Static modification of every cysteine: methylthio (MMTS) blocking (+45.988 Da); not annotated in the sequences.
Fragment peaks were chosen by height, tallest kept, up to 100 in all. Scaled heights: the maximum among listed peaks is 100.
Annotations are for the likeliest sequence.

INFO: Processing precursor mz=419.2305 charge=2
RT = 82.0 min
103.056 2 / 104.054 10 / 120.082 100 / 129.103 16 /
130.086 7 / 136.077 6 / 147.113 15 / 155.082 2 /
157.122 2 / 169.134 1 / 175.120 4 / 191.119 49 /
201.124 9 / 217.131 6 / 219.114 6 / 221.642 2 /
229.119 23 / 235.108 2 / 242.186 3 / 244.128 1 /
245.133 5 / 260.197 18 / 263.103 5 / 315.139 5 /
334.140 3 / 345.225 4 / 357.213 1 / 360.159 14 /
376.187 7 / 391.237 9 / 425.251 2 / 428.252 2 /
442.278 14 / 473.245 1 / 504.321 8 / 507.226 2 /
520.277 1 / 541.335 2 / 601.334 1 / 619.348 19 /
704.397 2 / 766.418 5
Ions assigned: y1 +K 147.113, y2 +L 260.197, y3 +M 391.237, y4 +L 504.321, y5 +D 619.348, y6 +F 766.418, b2 +AF 219.114, b3 +D 334.140, y1-H2O 129.103, y1-NH3 130.086, y2-H2O 242.186, y5-H2O 601.334, a2 191.119, int. DL-CO 201.124, int. DL 229.119, int. FD-CO 235.108, int. LM 245.133, int. FD 263.103, int. DLM 360.159, int. FDL 376.187, int. DLML 473.245, int. FDLM 507.226, Imm-M 104.054, Imm-F 120.082
Hits:
- AFDLMLK 0.60
- AFDIMLK 0.35
Mass alone cannot separate the I and L versions.

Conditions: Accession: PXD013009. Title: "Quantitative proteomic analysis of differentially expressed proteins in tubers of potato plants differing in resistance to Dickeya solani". Material from Solanum tuberosum was analysed. Conditions of this sample: material: tuber tissue. Protease used: trypsin. The experiment used Q Exactive as its mass spectrometer.